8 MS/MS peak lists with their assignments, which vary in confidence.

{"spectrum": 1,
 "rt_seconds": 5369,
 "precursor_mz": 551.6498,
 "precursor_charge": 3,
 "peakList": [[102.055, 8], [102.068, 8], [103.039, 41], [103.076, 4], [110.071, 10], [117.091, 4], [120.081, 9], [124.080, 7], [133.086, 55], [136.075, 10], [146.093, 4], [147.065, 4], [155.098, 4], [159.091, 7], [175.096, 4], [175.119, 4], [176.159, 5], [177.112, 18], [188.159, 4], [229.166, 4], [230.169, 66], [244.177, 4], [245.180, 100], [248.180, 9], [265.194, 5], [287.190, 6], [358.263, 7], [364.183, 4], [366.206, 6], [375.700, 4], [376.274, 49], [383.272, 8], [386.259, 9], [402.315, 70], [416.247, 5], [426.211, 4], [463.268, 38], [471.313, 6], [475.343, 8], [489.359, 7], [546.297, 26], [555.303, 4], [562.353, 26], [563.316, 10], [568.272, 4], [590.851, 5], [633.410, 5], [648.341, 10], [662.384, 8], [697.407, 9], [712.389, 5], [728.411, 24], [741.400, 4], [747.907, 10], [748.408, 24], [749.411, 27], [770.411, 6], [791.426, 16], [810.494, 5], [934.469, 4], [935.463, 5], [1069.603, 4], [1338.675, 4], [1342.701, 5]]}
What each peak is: 376.274 y1+ +K[TMT6plex] | 475.343 y2+ +V | 633.410 y4+ +GT | 416.247 b1+ +[TMT6plex]-W | 563.316 b2+ +F | 662.384 b3+ +V | 791.426 b4+ +E | 358.263 y1-H2O+ | 102.055 imm E | 120.081 imm F | 159.091 imm W | 230.169 cleaved tag
Sequence: [TMT6plex]-WFVEVEGTVK[TMT6plex] via the M+1 peak (fairly confident)
Modified residues: a TMT 6/10/11-plex tag on the N-terminus and a TMT 6/10/11-plex tag on K10 | Explained intensity: 23% | Cleavages seen: 7 of 9 | Measured neutral mass: 1651.928 Da (M+1 peak)

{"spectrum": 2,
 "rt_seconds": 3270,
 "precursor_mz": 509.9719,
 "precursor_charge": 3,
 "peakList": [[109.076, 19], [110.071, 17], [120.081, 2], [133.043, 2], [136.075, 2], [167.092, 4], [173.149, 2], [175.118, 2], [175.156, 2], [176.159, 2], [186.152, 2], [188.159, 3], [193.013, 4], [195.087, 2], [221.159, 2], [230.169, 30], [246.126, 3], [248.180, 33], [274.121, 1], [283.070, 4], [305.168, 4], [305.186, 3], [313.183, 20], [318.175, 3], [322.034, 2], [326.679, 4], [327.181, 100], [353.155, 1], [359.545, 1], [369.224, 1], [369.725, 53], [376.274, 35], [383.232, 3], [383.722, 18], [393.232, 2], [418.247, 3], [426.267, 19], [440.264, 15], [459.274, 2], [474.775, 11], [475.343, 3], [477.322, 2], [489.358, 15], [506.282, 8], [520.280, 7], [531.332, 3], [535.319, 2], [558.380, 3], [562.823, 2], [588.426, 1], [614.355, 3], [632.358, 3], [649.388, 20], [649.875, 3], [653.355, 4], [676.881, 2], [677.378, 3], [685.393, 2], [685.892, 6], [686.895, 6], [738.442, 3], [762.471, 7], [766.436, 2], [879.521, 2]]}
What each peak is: 376.274 y1+ +K[TMT6plex] | 489.358 y2+ +I | 649.388 y3+ +C[Carbamidomethyl] | 762.471 y4+ +L | 535.319 y6++ +H[Carbamidomethyl]I | 614.355 y8++ +GT | 459.274 b3+ +[TMT6plex]-AGT | 653.355 b4+ +H[Carbamidomethyl] | 327.181 b4++ | 766.436 b5+ +I | 383.722 b5++ | 879.521 b6+ +L | 440.264 b6++ | 520.280 b7++ +C[Carbamidomethyl] | 632.358 y3-NH3+ | 318.175 b4-H2O++ | 738.442 a5+ | 246.126 int(LC[Carbamidomethyl]-CO) | 274.121 int(LC[Carbamidomethyl]) | 353.155 int(GTH[Carbamidomethyl]) | 110.071 imm H | 133.043 imm C(cam) | 230.169 cleaved tag
Sequence: [TMT6plex]-AGTH[Carbamidomethyl]ILC[Carbamidomethyl]IK[TMT6plex] (fairly confident)
Modified residues: a TMT 6/10/11-plex tag on the N-terminus, carbamidomethylation on H4, carbamidomethylation on C7 and a TMT 6/10/11-plex tag on K9 | Explained intensity: 54% | Cleavages seen: 7 of 8 | Measured neutral mass: 1526.894 Da

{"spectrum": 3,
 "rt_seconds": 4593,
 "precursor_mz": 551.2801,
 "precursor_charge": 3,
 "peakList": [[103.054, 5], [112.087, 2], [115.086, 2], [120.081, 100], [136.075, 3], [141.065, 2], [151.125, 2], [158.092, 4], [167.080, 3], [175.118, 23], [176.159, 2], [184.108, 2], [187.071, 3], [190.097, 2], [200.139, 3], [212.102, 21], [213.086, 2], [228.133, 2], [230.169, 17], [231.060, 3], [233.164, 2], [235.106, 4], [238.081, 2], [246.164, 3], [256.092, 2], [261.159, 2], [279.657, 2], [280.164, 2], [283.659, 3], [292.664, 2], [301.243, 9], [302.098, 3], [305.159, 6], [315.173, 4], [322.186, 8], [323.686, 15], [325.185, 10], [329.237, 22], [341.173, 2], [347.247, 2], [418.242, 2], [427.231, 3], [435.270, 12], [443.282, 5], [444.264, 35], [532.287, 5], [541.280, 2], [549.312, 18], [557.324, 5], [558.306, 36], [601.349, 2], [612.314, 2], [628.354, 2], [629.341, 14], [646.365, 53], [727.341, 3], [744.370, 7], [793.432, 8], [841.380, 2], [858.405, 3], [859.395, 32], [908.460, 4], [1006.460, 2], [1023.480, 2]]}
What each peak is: 175.118 y1+ +R | 322.186 y2+ +F | 435.270 y3+ +L | 549.312 y4+ +N | 646.365 y5+ +P | 323.686 y5++ | 793.432 y6+ +F | 908.460 y7+ +D | 1023.480 y8+ +D | 329.237 b1+ +[TMT6plex]-V | 444.264 b2+ +N[Deamidated] | 558.306 b3+ +N | 629.341 b4+ +A | 744.370 b5+ +D | 859.395 b6+ +D | 1006.460 b7+ +F | 158.092 y1-NH3+ | 305.159 y2-NH3+ | 418.242 y3-NH3+ | 532.287 y4-NH3+ | 315.173 y5-NH3++ | 541.280 b3-NH3+ | 612.314 b4-NH3+ | 727.341 b5-NH3+ | 841.380 b6-H2O+ | 301.243 a1+ | 601.349 a4+ | 184.108 int(PN-CO) | 187.071 int(AD) | 200.139 int(NL-CO) | 212.102 int(PN) | 228.133 int(NL) | 231.060 int(DD) | 233.164 int(LF-CO) | 261.159 int(LF) | 302.098 int(ADD) | 325.185 int(PNL) | 112.087 imm R-NH3 | 120.081 imm F | 230.169 cleaved tag
Sequence: [TMT6plex]-VN[Deamidated]NADDFPNLFR (leaning); [TMT6plex]-VNN[Deamidated]ADDFPNLFR (doubtful)
Measured neutral mass: 1650.818 Da

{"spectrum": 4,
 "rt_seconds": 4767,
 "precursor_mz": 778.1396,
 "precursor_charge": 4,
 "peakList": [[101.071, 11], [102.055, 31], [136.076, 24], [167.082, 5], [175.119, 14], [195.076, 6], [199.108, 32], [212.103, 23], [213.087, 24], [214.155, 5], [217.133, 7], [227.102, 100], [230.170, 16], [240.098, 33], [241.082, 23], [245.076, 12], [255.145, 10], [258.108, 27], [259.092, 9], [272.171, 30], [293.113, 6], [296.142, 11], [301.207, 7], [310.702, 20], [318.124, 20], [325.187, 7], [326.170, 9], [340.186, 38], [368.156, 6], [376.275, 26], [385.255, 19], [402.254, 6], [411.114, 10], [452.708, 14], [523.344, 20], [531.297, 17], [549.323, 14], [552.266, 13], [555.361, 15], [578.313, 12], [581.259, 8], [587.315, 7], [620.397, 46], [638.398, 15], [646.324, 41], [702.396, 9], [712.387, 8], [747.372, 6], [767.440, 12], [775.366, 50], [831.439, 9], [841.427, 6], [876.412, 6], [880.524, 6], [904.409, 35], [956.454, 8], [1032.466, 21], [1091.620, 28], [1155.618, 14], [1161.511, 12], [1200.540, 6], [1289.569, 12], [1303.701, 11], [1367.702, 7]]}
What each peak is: 175.119 y1+ +R | 272.171 y2+ +P | 385.255 y3+ +L | 555.361 y5+ +GI | 702.396 y6+ +M[Oxidation] | 831.439 y7+ +E | 1155.618 y10+ +PNL | 578.313 y10++ | 1367.702 y12+ +PD | 301.207 b1+ +[TMT6plex]-A | 402.254 b2+ +T | 531.297 b3+ +E | 646.324 b4+ +D | 775.366 b5+ +E | 904.409 b6+ +E | 1032.466 b7+ +Q | 1161.511 b8+ +E | 1289.569 b9+ +Q | 255.145 y2-NH3+ | 638.398 y6-CH4SO+ | 767.440 y7-CH4SO+ | 880.524 y8-CH4SO+ | 1091.620 y10-CH4SO+ | 1303.701 y12-CH4SO+ | 747.372 a5+ | 876.412 a6+ | 325.187 int(PNL) | 326.170 int(LPD) | 340.186 int(IPE) | 552.266 int(PELPD) | 101.071 imm Q | 102.055 imm E | 230.170 cleaved tag
Sequence: [TMT6plex]-ATEDEEQEQIPELPDPNLEM[Oxidation]GILPR via the M+1 peak (confident)
Modified residues: a TMT 6/10/11-plex tag on the N-terminus and oxidation on M20 | Explained intensity: 49% | Cleavages seen: 17 of 24 | Measured neutral mass: 3108.529 Da (M+1 peak)

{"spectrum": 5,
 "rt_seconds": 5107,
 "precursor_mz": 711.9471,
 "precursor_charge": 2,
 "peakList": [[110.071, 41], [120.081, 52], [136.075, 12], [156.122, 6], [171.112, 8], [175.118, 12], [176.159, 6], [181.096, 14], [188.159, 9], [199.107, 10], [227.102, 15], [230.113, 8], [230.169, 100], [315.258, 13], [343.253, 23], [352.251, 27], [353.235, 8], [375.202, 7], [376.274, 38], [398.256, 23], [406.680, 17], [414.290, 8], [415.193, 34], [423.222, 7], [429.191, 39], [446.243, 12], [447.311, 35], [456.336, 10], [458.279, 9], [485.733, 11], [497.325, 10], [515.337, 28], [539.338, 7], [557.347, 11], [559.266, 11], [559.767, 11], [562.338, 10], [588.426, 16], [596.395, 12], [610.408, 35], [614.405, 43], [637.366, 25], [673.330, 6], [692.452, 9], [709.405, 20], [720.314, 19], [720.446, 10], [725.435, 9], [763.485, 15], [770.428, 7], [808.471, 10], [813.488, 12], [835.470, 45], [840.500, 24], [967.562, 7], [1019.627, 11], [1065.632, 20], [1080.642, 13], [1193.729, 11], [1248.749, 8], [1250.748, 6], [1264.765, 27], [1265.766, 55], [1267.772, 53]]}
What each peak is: 376.274 y1+ +K[TMT6plex] | 588.426 y3+ +LV | 967.562 y6+ +LE[Cation:Na]D | 1080.642 y7+ +L | 343.253 b1+ +[TMT6plex]-L | 456.336 b2+ +L | 720.446 b4+ +LE[Cation:Na] | 835.470 b5+ +D | 315.258 a1+ | 692.452 a4+ | 230.169 cleaved tag
Sequence: [TMT6plex]-LLLEDLVK[TMT6plex] with a sodium ion in place of a proton (+21.982 Da) (unlocalised) (tentative)
Measured neutral mass: 1421.880 Da

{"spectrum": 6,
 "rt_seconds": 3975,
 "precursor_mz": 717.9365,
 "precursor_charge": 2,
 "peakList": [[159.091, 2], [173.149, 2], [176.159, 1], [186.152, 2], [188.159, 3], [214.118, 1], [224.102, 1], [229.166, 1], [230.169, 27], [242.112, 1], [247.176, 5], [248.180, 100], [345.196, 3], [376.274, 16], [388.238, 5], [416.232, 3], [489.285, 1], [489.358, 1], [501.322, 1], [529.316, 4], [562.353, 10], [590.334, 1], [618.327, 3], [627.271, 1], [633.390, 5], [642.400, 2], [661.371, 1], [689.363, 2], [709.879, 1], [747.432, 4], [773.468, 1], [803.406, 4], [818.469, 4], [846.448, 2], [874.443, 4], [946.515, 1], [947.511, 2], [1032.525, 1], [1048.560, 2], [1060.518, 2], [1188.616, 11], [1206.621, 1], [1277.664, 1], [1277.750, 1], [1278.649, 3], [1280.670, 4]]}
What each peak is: 376.274 y1+ +K[TMT6plex] | 489.358 y2+ +L | 345.196 b1+ +[TMT6plex]-D | 416.232 b2+ +A | 529.316 b3+ +L | 642.400 b4+ +L | 946.515 b6+ +NW[Trp->Kynurenin] | 388.238 a2+ | 501.322 a3+ | 159.091 imm W | 230.169 cleaved tag
Sequence: [TMT6plex]-DALLNW[Trp->Kynurenin]LK[TMT6plex] (leaning)
Measured neutral mass: 1433.858 Da

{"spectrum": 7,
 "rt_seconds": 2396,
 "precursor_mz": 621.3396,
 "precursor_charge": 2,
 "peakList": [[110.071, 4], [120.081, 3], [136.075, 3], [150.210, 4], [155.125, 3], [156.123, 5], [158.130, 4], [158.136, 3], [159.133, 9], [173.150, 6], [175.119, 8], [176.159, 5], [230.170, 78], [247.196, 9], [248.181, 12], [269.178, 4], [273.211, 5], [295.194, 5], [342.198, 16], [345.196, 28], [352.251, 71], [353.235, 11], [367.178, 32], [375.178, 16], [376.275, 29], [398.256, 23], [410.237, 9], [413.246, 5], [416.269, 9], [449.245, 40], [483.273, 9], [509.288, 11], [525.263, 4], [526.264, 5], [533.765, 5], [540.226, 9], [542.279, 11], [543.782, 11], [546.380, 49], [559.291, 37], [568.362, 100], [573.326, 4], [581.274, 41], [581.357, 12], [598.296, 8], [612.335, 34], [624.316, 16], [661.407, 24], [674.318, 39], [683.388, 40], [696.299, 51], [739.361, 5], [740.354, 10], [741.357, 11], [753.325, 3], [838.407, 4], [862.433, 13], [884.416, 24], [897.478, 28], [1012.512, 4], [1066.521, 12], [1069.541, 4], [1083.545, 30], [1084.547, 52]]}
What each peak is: 376.275 y1+ +K[TMT6plex] | 546.380 y3+ +GL | 683.388 y4+ +D[Cation:Na] | 342.198 y4++ | 897.478 y6+ +VD | 449.245 y6++ | 345.196 b1+ +[TMT6plex]-D | 559.291 b3+ +VD | 696.299 b4+ +D[Cation:Na] | 753.325 b5+ +G | 416.269 a2+ | 612.335 prec-H2O++ | 230.170 cleaved tag
Sequence: [TMT6plex]-DVDDGLK[TMT6plex], carrying a sodium ion in place of a proton (+21.982 Da) at an undetermined site (fairly confident)
Measured neutral mass: 1240.665 Da

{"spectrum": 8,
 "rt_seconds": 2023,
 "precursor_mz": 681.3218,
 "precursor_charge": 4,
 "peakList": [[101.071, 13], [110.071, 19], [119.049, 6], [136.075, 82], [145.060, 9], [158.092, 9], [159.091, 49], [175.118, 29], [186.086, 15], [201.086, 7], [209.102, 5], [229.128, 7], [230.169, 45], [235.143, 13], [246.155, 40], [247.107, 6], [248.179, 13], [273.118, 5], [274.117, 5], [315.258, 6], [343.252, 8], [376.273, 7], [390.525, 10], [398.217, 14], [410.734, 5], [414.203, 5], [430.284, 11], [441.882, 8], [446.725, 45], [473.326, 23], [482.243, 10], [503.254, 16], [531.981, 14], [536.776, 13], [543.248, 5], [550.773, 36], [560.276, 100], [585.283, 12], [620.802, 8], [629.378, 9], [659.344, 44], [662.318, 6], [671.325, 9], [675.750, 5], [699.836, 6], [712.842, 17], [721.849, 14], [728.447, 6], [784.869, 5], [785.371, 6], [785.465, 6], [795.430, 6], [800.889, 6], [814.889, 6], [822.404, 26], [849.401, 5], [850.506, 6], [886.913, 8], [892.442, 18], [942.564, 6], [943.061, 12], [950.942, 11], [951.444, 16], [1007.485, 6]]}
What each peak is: 175.118 y1+ +R | 246.155 y2+ +A | 503.254 y5+ +GAE | 560.276 y6+ +G | 659.344 y7+ +V | 822.404 y8+ +Y | 1007.485 y10+ +GQ | 585.283 b8++ | 390.525 b8+++ | 620.802 b9++ +A | 414.203 b9+++ | 671.325 b10++ +T | 721.849 b11++ +T | 814.889 b12++ +W | 886.913 b14++ +SG | 950.942 b15++ +Q | 158.092 y1-NH3+ | 229.128 y2-NH3+ | 543.248 y6-NH3+ | 662.318 b10-H2O++ | 712.842 b11-H2O++ | 849.401 b13-H2O++ | 145.060 int(SG) | 186.086 int(NA) | 201.086 int(AE) | 209.102 int(AH) | 273.118 int(SGQ) | 274.117 int(WS) | 101.071 imm Q | 110.071 imm H | 136.075 imm Y | 159.091 imm W | 230.169 cleaved tag | 951.444 b15++ M+1
Sequence: [TMT6plex]-NN[Ammonia-loss]YRNAHSATTWSGQYVGGAEAR (doubtful); [TMT6plex]-N[Ammonia-loss]NYRNAHSATTWSGQYVGGAEAR (doubtful); [TMT6plex]-NNYRN[Ammonia-loss]AHSATTWSGQYVGGAEAR (doubtful)
Measured neutral mass: 2721.258 Da

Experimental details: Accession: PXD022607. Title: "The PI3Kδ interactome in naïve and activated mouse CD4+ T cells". The sample material stems from Mus musculus. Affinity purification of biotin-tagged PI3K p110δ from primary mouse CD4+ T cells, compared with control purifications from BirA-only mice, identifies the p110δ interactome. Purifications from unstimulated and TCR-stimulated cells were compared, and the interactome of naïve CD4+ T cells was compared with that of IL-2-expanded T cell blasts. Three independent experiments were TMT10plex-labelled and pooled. Sample details: material: CD4+ T cell blasts; extract: streptavidin affinity purification; mixed: p110δ-AviTag vs control pull-down, unstimulated vs TCR-stimulated. The digesting enzyme was trypsin. MS instrument: Q Exactive Plus | fragmentation: HCD.